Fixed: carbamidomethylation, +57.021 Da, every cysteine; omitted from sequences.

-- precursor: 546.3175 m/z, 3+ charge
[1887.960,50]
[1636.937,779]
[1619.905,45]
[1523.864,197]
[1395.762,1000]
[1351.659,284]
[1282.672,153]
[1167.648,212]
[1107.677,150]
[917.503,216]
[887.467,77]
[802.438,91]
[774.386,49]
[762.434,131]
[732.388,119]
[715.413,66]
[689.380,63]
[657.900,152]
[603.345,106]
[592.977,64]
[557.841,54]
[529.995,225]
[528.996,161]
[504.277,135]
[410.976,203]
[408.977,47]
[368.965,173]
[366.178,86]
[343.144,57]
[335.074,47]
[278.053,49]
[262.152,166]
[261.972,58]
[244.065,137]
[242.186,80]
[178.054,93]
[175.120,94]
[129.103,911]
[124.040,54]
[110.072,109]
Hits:
1. LKLDHLGKEVLESR 0.99
Monoisotopic mass: 1635.9308 Da
Matched intensity: 52%
Observed mass: 1635.931 Da
Residues the ladder does not order: H5-L6, G7-K8, L11-E12
Peak labels:
- 110.072: Imm-H
- 175.120: y1
- 242.186: b2
- 262.152: y2
- 366.178: int. LDH
- 504.277: y4
- 603.345: y5
- 689.380: y12-H2O++
- 732.388: y6
- 762.434: y13++
- 917.503: y8
- 1167.648: y10
- 1282.672: y11
- 1395.762: y12
- 1523.864: y13
- 1636.937: prec

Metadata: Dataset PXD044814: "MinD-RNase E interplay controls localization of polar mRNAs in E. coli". The analysed material came from Escherichia coli. Conditions of this sample: strain: chi1488 (minicell-producing); material: minicells (cell poles); extract: anti-GFP pull-down of MS2-GFP-bound RNA, on-bead tryptic digest. Protein digestion was performed with trypsin. MS/MS acquired on Q Exactive Plus. The peak lists were processed by MaxQuant, which moves fragments of known charge to their 1+ m/z.